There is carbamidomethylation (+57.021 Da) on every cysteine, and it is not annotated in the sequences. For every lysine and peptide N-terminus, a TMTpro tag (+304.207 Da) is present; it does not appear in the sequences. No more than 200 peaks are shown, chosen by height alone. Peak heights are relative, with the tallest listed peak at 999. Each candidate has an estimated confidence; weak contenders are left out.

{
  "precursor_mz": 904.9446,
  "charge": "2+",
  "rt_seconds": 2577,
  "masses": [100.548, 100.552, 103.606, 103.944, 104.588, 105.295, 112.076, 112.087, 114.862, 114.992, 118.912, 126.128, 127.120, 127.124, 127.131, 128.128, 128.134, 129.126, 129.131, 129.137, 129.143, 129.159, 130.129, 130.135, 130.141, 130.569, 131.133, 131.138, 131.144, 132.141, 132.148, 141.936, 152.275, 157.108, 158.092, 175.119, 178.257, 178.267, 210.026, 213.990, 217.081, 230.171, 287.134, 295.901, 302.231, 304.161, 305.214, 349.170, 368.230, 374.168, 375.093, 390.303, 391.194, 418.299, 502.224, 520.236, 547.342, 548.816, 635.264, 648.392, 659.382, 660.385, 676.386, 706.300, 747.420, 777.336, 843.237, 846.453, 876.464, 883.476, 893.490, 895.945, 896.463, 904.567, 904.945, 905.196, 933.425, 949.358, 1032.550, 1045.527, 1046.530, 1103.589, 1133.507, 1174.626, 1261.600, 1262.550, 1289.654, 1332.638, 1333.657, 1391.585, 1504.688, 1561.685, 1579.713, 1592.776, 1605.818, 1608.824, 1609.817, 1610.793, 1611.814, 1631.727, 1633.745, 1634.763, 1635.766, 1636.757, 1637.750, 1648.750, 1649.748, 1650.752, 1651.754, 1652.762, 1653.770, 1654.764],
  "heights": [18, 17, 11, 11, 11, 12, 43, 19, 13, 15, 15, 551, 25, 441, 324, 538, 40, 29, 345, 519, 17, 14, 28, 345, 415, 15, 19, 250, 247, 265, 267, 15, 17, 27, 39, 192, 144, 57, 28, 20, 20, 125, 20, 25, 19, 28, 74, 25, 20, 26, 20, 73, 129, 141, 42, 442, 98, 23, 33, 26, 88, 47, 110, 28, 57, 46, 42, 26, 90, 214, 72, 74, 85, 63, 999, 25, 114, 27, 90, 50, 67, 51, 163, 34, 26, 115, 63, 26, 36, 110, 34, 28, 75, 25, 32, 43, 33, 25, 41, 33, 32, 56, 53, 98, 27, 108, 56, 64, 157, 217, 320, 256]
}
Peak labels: 904.945 [prec^2]; 126.128 [reporter ion]; 128.128 [reporter ion]; 129.137 [reporter ion]; 127.124 [reporter ion]; 130.141 [reporter ion]; 130.135 [reporter ion]; 129.131 [reporter ion]; 127.131 [reporter ion]; 132.148 [reporter ion]; 132.141 [reporter ion]; 131.138 [reporter ion]; 131.144 [reporter ion]; 175.119 [y1]; 1133.507 [y11]; 418.299 [b1]; 1262.550 [y12]; 1391.585 [y13]; 676.386 [b3]; 1636.757 [b13 iso2]; 547.342 [b2]; 305.214 [cleaved tag]; 895.945 [prec-18^2]; 390.303 [a1]; 1634.763 [b13]; 1635.766 [b13 iso1]; 128.134 [reporter ion]; 158.092 [y1-17]; 129.126 [reporter ion]; 130.129 [reporter ion]; 1637.750 [b13 iso3]; 157.108 [y1-18]; 648.392 [a3]; 127.120 [reporter ion]; 112.087 [immonium R-17]; 131.133 [reporter ion]; 129.143 [reporter ion]
What it could be: {"LEEEEEGSAPATSR": "90%"}
Mods: only the fixed ones; Elemental formula: C68[13C]7H122N18[15N]2O31; Theoretical neutral mass: 1807.8760 Da; Share of listed intensity explained: 61%; Bond coverage: 4 of 13; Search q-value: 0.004; Protein match: Targeting protein for Xklp2 (Tpx2, A2APB8); Taxon: Mus musculus; Observed mass: 1807.875 Da; Order taken from the database: E4-S13

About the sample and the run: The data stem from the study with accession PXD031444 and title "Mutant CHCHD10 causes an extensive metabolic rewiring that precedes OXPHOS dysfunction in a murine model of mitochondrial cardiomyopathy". Sample from Mus musculus. Heart tissue was minced, homogenized and lysed in 9 M urea, 50 mM Tris pH 8 with phosphatase and protease inhibitors. LC-MS/MS was run on an Orbitrap Fusion Lumos. The digesting enzyme was trypsin. Tandem mass spectra were obtained on Orbitrap Fusion Lumos by means of HCD fragmentation.